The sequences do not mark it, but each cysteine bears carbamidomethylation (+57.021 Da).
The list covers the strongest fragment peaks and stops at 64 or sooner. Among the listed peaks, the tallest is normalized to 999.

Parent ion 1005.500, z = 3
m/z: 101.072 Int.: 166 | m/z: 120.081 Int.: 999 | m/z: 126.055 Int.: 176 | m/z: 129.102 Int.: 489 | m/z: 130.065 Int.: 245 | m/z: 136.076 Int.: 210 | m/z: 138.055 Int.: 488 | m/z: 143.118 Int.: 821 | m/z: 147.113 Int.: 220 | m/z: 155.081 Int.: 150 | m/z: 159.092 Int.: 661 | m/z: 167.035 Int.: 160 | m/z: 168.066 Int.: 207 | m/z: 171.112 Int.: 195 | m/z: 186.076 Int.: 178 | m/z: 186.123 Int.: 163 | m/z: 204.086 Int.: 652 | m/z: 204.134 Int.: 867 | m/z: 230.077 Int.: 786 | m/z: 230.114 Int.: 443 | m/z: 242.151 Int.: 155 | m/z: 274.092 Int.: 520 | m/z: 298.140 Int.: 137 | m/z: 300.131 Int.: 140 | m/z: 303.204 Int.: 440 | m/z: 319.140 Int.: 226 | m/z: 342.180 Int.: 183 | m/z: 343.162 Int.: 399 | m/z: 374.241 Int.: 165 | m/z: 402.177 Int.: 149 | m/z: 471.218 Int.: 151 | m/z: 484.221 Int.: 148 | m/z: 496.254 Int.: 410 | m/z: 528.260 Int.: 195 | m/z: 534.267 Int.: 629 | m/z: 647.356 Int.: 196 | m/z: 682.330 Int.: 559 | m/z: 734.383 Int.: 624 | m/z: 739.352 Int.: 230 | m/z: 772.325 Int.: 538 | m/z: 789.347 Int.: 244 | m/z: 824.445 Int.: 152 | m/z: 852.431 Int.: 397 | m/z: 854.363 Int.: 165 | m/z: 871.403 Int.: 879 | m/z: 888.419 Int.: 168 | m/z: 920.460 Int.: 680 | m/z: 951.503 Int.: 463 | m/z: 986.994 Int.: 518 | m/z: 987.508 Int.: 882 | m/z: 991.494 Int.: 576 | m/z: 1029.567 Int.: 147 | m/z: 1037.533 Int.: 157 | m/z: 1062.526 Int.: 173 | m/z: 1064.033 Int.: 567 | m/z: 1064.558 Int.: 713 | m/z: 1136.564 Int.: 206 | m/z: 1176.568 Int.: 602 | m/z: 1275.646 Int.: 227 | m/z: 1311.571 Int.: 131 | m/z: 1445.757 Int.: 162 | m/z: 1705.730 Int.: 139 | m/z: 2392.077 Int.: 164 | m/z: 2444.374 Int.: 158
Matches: {"DNLQGNFVPGPPFWGLVNAAWSLCAVGK": "99%"}
Mods: only the fixed ones
Formula: C140H204N36O37S
Calculated mass: 3013.4909 Da
Bonds covered: 19 of 27
Species: Homo sapiens
Precursor neutral mass: 3013.478 Da
Order not fixed by the main ion series: D1-N2, G5-F7, P9-G10, P11-W14, G15-L16
Matched peaks: immonium Q at 101.072; immonium F at 120.081; y1-H2O at 129.102; internal GL-CO at 143.118; y1 at 147.113; internal PG at 155.081; immonium W at 159.092; internal GL at 171.112; y2-H2O at 186.123; y2 at 204.134; b2 at 230.077; internal LQ at 242.151; internal QGN at 300.131; y3 at 303.204; internal GNF at 319.140; internal PPF at 342.180; b3 at 343.162; y4 at 374.241; b4 at 471.218; y9++ at 496.254; internal PPFW at 528.260; y5 at 534.267; y6 at 647.356; internal PGPPFW at 682.330; y7 at 734.383; b7-NH3 at 772.325; b7 at 789.347; b8-NH3 at 871.403; b8 at 888.419; y8 at 920.460; y18++ at 986.994; y9 at 991.494; y10 at 1062.526; y20++ at 1064.033; y11 at 1176.568; y12 at 1275.646; y14 at 1445.757

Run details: This sample is of Homo sapiens origin. The sample: material: cerebrospinal fluid; method: label-free nanoLC-MS/MS, Q Exactive DDA Top12. Fragmentation used: HCD.